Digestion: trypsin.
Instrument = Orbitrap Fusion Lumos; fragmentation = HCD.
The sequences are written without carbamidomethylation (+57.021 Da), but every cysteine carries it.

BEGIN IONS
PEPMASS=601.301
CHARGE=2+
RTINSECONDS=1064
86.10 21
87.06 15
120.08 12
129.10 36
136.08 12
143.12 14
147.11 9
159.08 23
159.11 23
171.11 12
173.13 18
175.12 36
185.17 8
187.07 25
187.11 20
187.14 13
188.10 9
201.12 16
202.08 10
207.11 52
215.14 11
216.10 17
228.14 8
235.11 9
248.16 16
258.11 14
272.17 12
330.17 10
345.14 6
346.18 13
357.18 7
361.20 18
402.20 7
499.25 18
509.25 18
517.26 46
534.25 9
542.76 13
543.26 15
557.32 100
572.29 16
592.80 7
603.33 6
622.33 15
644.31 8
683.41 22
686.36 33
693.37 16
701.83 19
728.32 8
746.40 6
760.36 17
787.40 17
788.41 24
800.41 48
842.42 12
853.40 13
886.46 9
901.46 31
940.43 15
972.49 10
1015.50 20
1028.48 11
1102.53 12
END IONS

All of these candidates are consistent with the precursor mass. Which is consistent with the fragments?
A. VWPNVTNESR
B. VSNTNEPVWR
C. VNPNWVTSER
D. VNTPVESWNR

B, sequence VSNTNEPVWR. In terms of matched b and y ions, the counts are 2 for A, 10 for B, 2 for C and 2 for D.

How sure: high
Fragment matches: Imm-N (87.06), a2 (159.11), y1 (175.12), b2 (187.11), TNE internal (345.14), y2 (361.20), b4 (402.20), y8-H2O++ (499.25), y9-H2O++ (542.76), y9-NH3++ (543.26), y4 (557.32), y5 (686.36), y6 (800.41), y7 (901.46), y8 (1015.50), y9 (1102.53)